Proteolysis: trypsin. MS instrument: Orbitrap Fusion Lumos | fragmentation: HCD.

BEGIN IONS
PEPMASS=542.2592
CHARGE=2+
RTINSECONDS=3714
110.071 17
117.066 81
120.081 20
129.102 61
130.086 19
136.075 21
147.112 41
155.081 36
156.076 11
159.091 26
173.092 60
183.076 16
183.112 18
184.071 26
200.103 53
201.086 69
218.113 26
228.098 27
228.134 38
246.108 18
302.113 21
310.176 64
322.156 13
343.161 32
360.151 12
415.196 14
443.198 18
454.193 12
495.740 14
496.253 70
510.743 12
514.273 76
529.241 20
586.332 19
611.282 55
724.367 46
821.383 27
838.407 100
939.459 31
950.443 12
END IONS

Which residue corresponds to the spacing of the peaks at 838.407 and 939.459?
With a residue mass of 101.048, threonine (T) matches the gap of 101.052.

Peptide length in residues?
The peptide is 8 residues long.

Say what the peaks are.
a1 (117.07), y1-H2O (129.10), y1-NH3 (130.09), immonium Y (136.08), y1 (147.11), immonium W (159.09), a2 (218.11), b2-H2O (228.10), int NL (228.13), b2 (246.11), int DW (302.11), y2 (310.18), int NLD (343.16), b3 (360.15), int LDW (415.20), y3 (496.25), int NLDW (529.24), y4 (611.28), y5 (724.37), y6-NH3 (821.38), y6 (838.41), y7 (939.46)

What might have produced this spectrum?
1. [Carbamidomethyl]-STNLDWYK, high, 85%

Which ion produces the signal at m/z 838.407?
The ion y6 gives the peak at m/z 838.407; it corresponds to the last 6 residues (NLDWYK), charge 1+.

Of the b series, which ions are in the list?
b2 and b3.

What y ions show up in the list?
y1, y2, y3, y4, y5, y6 and y7.

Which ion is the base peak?
Assignment for m/z 838.407: y6, i.e. the last 6 residues (NLDWYK), charge 1+.